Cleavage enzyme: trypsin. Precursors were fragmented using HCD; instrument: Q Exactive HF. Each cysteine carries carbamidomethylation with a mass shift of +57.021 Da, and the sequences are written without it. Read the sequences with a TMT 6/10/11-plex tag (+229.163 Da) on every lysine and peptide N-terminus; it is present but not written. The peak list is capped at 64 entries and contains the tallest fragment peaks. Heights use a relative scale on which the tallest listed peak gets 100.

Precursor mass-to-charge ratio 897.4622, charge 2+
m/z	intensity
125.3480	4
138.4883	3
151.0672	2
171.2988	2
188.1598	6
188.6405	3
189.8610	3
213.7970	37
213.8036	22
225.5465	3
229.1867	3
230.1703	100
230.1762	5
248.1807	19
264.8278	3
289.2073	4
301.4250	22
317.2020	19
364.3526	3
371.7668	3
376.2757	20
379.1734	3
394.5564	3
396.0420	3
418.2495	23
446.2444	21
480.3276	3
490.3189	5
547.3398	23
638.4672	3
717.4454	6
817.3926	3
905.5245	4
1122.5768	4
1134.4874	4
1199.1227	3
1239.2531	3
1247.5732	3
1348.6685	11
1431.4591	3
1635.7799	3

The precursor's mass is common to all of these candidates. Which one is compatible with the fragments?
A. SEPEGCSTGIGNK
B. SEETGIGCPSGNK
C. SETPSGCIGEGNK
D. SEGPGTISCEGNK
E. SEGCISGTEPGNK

A fits best.

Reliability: 99%
Annotation: tag ion at 230.1703; a1+ at 289.2073; b1+ at 317.2020; y1+ at 376.2757; a2+ at 418.2495; b2+ at 446.2444; y2+ at 490.3189; y3+ at 547.3398; y5+ at 717.4454; y7+ at 905.5245; y9+ at 1122.5768; b9+ at 1134.4874; b10+ at 1247.5732; y11+ at 1348.6685